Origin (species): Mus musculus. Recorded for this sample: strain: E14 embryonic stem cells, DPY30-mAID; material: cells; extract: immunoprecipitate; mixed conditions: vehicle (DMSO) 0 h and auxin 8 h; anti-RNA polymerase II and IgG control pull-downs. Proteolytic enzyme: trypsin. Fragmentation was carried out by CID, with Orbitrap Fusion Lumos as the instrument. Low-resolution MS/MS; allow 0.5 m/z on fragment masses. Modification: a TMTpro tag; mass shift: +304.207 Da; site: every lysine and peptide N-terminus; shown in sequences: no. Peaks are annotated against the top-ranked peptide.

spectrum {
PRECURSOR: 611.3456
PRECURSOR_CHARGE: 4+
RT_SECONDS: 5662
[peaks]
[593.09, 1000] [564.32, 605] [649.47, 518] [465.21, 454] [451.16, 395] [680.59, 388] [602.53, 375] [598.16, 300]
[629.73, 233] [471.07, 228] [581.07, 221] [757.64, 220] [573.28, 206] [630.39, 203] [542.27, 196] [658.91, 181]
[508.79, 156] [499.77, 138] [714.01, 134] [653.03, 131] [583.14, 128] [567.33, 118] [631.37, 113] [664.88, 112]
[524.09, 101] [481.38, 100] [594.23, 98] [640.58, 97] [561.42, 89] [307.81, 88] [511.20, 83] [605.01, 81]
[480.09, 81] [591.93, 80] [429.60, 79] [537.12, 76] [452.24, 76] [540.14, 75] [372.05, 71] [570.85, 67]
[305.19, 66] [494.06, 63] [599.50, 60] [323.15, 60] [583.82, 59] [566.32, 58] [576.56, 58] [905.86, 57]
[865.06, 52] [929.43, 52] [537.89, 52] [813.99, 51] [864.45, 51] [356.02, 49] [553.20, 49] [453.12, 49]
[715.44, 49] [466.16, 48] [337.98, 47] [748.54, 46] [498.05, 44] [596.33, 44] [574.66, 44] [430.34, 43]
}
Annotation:
307.81: y2++
451.16: y1+
452.24: y1+ 13C
542.27: y7++
564.32: b8-H2O++
573.28: b8++
593.09: y8++
596.33: y2-H2O+
602.53: a3+
629.73: b9++
630.39: b3+
640.58: y9-H2O++
649.47: y9++
680.59: b10++
714.01: y10++
715.44: y3+
757.64: y11++
813.99: b13++
864.45: b14++
929.43: b6+
Call: PEVIDASELTPAVTTYK, probability 99%
Mods: only the fixed ones; Elemental formula: C98[13C]14H182N20[15N]4O35; Precursor error: -0.7 ppm; Bonds covered: 10 of 16; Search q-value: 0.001; From protein: Immunoglobulin G-binding protein G (spg, P06654); Organism: Streptococcus sp.; Precursor neutral mass: 2441.353 Da